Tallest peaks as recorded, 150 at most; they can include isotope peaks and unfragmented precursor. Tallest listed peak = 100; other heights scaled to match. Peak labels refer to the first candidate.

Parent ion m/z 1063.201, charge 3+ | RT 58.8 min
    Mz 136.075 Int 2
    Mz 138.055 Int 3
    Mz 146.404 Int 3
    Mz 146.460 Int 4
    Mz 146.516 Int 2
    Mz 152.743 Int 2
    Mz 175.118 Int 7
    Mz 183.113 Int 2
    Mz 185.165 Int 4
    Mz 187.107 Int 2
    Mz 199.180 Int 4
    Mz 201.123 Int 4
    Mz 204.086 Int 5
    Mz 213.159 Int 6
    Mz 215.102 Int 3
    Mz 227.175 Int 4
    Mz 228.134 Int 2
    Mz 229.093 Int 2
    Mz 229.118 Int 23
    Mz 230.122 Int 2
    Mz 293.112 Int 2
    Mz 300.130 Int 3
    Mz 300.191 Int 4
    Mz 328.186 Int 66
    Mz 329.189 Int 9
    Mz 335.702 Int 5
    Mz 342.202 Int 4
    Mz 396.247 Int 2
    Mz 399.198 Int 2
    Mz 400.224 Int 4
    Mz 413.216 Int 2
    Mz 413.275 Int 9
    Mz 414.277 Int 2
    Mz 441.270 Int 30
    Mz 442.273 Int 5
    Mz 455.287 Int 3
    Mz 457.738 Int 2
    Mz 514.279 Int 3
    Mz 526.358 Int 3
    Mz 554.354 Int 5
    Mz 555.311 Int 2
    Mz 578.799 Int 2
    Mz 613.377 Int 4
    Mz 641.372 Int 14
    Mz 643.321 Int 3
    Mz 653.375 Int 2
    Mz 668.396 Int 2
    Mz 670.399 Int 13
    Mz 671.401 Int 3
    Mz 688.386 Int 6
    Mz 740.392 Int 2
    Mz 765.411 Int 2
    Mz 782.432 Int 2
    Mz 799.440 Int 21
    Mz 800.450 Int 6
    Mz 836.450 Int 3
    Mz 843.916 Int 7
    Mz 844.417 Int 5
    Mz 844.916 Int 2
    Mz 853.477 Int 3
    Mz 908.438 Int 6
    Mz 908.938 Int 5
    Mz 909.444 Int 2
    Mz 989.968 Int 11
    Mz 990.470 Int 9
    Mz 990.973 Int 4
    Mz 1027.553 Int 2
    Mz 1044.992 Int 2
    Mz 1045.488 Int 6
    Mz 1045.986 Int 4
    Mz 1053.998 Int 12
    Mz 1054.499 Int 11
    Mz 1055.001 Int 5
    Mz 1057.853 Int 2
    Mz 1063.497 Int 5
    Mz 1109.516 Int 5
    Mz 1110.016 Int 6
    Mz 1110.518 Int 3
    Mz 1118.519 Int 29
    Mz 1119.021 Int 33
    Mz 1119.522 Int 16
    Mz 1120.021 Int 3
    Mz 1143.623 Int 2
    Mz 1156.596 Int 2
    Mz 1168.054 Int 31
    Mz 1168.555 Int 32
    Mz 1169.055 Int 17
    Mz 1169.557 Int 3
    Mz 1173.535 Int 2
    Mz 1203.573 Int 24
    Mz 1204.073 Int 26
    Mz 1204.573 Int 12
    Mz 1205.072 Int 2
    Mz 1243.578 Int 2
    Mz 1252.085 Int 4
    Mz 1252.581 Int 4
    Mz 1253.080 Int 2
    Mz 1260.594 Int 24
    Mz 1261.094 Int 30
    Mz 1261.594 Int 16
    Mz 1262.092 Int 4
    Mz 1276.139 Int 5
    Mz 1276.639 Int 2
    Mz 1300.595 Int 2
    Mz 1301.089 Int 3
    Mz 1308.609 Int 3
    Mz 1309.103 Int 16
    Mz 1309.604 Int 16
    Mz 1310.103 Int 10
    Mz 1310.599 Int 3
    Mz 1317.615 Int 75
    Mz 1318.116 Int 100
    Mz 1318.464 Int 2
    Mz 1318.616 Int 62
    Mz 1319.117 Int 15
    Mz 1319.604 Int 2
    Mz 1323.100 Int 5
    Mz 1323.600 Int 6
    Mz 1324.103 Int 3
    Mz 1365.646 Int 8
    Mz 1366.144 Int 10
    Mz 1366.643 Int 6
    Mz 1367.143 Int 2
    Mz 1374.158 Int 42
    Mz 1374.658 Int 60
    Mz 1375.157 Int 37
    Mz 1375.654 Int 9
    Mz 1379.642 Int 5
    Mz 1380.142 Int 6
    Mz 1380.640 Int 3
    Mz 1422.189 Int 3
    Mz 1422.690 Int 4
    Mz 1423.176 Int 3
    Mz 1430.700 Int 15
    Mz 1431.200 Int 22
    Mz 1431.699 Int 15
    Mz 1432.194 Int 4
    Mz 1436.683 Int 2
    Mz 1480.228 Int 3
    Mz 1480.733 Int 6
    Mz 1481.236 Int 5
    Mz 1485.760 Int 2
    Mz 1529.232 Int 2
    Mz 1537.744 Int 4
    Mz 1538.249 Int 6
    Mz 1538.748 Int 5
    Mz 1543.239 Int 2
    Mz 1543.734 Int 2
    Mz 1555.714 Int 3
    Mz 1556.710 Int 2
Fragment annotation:
175.118  y1
670.399  y5
335.702  y5^2+
799.440  y6
400.224  y6^2+
457.738  y7^2+
1027.553  y8
514.279  y8^2+
1156.596  y9
578.799  y9^2+
643.321  y10^2+
1485.760  y12
843.916  y14^2+
908.438  y15^2+
989.968  y16^2+
1053.998  y17^2+
1118.519  y18^2+
1168.054  y19^2+
1203.573  y20^2+
1260.594  y21^2+
1317.615  y22^2+
1374.158  y23^2+
1430.700  y24^2+
1480.228  y25^2+
1537.744  y26^2+
229.118  b2
328.186  b3
441.270  b4
554.354  b5
668.396  b6
782.432  b7
853.477  b8
653.375  y5-17
1044.992  y17-18^2+
1045.488  y17-17^2+
1109.516  y18-18^2+
1252.085  y21-17^2+
1308.609  y22-18^2+
1309.103  y22-17^2+
1365.646  y23-17^2+
1422.189  y24-17^2+
1529.232  y26-17^2+
765.411  b7-17
836.450  b8-17
201.123  a2
300.191  a3
413.275  a4
526.358  a5
185.165  internal VL-28
187.107  internal DV-28
199.180  internal LI-28
213.159  internal VL
215.102  internal DV
227.175  internal LI
228.134  internal IN
229.093  internal NN
293.112  internal YE
300.130  internal NNA
399.198  internal NNAV
413.216  internal INNA
136.075  imm(Y)
230.122  b2 isotope
329.189  b3 isotope
414.277  a4 isotope
442.273  b4 isotope
671.401  y5 isotope
800.450  y6 isotope
844.417  y14^2+ isotope
844.916  y14^2+ 2nd isotope
908.938  y15^2+ isotope
909.444  y15^2+ 2nd isotope
990.470  y16^2+ isotope
990.973  y16^2+ 2nd isotope
1045.986  y17-17^2+ isotope
1054.499  y17^2+ isotope
1055.001  y17^2+ 2nd isotope
1110.016  y18-18^2+ isotope
1110.518  y18-18^2+ 2nd isotope
1119.021  y18^2+ isotope
1119.522  y18^2+ 2nd isotope
1120.021  y18^2+ 3rd isotope
1168.555  y19^2+ isotope
1169.055  y19^2+ 2nd isotope
1169.557  y19^2+ 3rd isotope
1204.073  y20^2+ isotope
1204.573  y20^2+ 2nd isotope
1205.072  y20^2+ 3rd isotope
1252.581  y21-17^2+ isotope
1253.080  y21-17^2+ 2nd isotope
1261.094  y21^2+ isotope
1261.594  y21^2+ 2nd isotope
1262.092  y21^2+ 3rd isotope
1309.604  y22-17^2+ isotope
1310.103  y22-17^2+ 2nd isotope
1310.599  y22-17^2+ 3rd isotope
1318.116  y22^2+ isotope
1318.616  y22^2+ 2nd isotope
1319.117  y22^2+ 3rd isotope
1366.144  y23-17^2+ isotope
1366.643  y23-17^2+ 2nd isotope
1367.143  y23-17^2+ 3rd isotope
1374.658  y23^2+ isotope
1375.157  y23^2+ 2nd isotope
1375.654  y23^2+ 3rd isotope
1422.690  y24-17^2+ isotope
1431.200  y24^2+ isotope
1431.699  y24^2+ 2nd isotope
1432.194  y24^2+ 3rd isotope
1480.733  y25^2+ isotope
1481.236  y25^2+ 2nd isotope
1538.249  y26^2+ isotope
1538.748  y26^2+ 2nd isotope
Sequence: IDVLINNAVEQYESNSIEEIDEPRLER, near certain
Monoisotopic mass: 3186.5681 Da; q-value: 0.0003; Protein match: 3-oxoacyl-[acyl-carrier-protein] reductase (HID58_042886, A0ABQ8BGB3); Protein's organism: Brassica napus; Order taken from the database: S14-N15, S16-I17, P23-E26

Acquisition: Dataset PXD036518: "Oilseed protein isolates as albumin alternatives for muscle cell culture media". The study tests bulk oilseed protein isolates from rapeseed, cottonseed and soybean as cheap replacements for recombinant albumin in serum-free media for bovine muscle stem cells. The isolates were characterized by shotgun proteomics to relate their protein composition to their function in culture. Experimental condition: organism: Brassica napus; material: rapeseed protein isolate; extract: alkaline extraction, acid precipitation, soluble at pH 7.2, ultrafiltration 3 kDa. Proteolytic enzyme: trypsin. Instrument used: Orbitrap Exploris 480. Fragmentation used: HCD.